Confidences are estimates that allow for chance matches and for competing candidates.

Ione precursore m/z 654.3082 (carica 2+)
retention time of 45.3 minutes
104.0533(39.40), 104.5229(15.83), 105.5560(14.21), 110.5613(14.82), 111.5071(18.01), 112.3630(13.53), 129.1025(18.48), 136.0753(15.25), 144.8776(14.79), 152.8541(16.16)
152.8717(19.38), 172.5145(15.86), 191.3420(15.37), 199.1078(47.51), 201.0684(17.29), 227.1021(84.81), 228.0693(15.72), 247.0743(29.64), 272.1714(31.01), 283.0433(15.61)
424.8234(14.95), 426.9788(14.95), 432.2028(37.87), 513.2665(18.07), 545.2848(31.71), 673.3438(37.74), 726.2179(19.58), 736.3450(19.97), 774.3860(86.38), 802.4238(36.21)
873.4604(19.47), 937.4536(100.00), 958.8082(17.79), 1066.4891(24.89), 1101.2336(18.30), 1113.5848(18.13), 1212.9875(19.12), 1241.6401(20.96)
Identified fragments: 272.17: y2 | 432.20: y3 | 545.28: y4 | 673.34: y5 | 774.39: y6 | 937.45: y7 | 1066.49: y8 | 136.08: Imm-Y
Candidate: GSPEYTQLC[+57.0215]PR
Reliability: 0.99
Alternative assignments: none close
PTMs: carbamidomethylation on C9
Theoretical neutral mass: 1306.5976 Da
Matched intensity: 35%
Bonds covered: 7 of 10
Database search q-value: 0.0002
Organism: Sparus aurata
Measured neutral mass: 1306.602 Da

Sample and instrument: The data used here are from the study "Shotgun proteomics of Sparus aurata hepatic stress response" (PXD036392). Organism(s): Sparus aurata. Recorded for this sample: material: liver; trial: net handling; time: 45 days. The proteins underwent trypsin digestion. Instrument for these spectra: Q Exactive.